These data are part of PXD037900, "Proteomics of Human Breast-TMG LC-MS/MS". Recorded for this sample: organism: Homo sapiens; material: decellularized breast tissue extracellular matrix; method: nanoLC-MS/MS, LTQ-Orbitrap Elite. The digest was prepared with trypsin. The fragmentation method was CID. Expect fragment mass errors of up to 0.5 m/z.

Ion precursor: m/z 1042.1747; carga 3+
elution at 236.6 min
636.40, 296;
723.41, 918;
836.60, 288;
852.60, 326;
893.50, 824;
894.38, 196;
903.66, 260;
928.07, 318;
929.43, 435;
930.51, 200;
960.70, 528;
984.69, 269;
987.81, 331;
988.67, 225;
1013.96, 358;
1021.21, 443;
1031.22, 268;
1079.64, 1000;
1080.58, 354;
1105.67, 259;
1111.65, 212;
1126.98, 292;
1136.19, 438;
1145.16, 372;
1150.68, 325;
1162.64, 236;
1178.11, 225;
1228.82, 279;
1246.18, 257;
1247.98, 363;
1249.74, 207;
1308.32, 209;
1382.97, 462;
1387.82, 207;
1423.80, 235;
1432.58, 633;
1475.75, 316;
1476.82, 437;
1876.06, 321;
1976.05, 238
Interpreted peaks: [(636.40, "y5"), (723.41, "y6"), (836.60, "y7"), (893.50, "y8"), (1079.64, "y10"), (1150.68, "y11"), (1249.74, "y12"), (1111.65, "y23²⁺"), (903.66, "b10"), (960.70, "b11"), (1476.82, "b17"), (852.60, "b19²⁺"), (1876.06, "b21"), (987.81, "b22²⁺"), (1145.16, "b26²⁺"), (1382.97, "b30²⁺"), (1432.58, "b31²⁺"), (1475.75, "b32²⁺"), (1308.32, "y28-H2O²⁺"), (1228.82, "b15-H2O"), (929.43, "b21-H2O²⁺"), (1136.19, "b26-H2O²⁺"), (894.38, "y8+i"), (1080.58, "y10+i")]
Putative peptide: GTAFDPAAATGGSAATENLTAVADAGISQFVSR
Confidence in the match: very likely, 90%
Other possibilities: nothing close
Modified residues: none | Elemental formula: C133H210N38O49 | Explained intensity: 69% | Bond coverage: 14 of 32 | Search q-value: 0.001